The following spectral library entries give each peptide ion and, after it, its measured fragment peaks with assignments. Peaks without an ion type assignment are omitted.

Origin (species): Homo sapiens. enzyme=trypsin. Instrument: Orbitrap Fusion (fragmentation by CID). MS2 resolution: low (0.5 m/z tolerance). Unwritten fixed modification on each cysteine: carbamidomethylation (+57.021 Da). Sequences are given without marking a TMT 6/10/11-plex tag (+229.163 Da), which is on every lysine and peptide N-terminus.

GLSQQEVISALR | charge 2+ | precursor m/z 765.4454
287.19; 16 "b_1",
372.31; 24 "a_2",
428.13; 8 "y_4-H2O",
446.31; 12 "y_4",
487.31; 20 "b_3",
559.40; 18 "y_5",
587.34; 8 "a_4",
597.39; 11 "b_4-H2O",
615.34; 21 "b_4",
658.40; 55 "y_6",
659.48; 7 "y_6 isotope",
743.39; 33 "b_5",
756.63; 100 "prec-H2O++",
787.36; 16 "y_7",
872.42; 96 "b_6",
915.36; 18 "y_8",
971.46; 73 "b_7",
1130.54; 66 "y_10"
How sure: 99%

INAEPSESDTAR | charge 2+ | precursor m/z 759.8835
343.23; 19 "b_1",
347.22; 27 "y_3",
457.35; 15 "b_2",
528.29; 16 "b_3",
549.29; 22 "y_5",
629.33; 13 "a_4",
657.34; 100 "b_4",
677.94; 14 "y_6",
750.65; 52 "prec-H2O++",
862.19; 74 "y_8",
970.28; 32 "b_7",
1172.29; 56 "b_9",
1176.13; 36 "y_11"
How sure: 99%

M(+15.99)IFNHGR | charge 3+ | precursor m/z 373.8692
120.13; 9 "immonium F",
185.13; 9 "y_3++",
232.01; 18 "y_2",
242.11; 5 "y_4++",
368.16; 100 "prec-H2O+++",
444.74; 6 "b_5++",
483.07; 27 "y_4",
490.24; 27 "b_2",
491.29; 4 "b_2 isotope"
How sure: 99%